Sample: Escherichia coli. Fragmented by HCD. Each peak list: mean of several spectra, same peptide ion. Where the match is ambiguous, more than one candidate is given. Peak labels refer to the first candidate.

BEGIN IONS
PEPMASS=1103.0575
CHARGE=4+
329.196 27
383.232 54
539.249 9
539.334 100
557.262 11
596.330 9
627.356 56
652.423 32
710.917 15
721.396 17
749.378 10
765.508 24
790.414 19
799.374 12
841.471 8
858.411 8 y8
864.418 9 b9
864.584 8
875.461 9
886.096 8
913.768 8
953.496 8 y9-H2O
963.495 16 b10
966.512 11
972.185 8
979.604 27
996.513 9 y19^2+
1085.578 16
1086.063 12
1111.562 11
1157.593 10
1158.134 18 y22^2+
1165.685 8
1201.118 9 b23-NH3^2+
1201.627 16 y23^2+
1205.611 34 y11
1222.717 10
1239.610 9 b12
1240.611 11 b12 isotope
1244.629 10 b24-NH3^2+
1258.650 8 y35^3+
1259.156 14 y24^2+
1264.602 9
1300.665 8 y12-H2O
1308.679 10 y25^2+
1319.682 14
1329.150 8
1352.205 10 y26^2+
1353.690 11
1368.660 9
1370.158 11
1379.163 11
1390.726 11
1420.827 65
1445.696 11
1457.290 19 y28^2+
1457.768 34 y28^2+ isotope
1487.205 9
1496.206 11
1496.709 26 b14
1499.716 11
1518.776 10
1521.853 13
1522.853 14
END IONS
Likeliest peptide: GEIHAAGLDVFEQEPLSVDSPLLSMAN[+0.9840]VVALPHIGSATHETR
How sure: highly likely, 90%
Other contenders: none in contention
Modifications: deamidation on N27
Formula: C193H306N52O64S
Calculated monoisotopic mass: 4408.2009 Da
Bonds covered: 13 of 41
Residues the ladder does not order: G1-G7, L8-D9, F11-E12, Q13-E14, P15-L16, P21-L23, S24-L31, P32-I34, G35-R42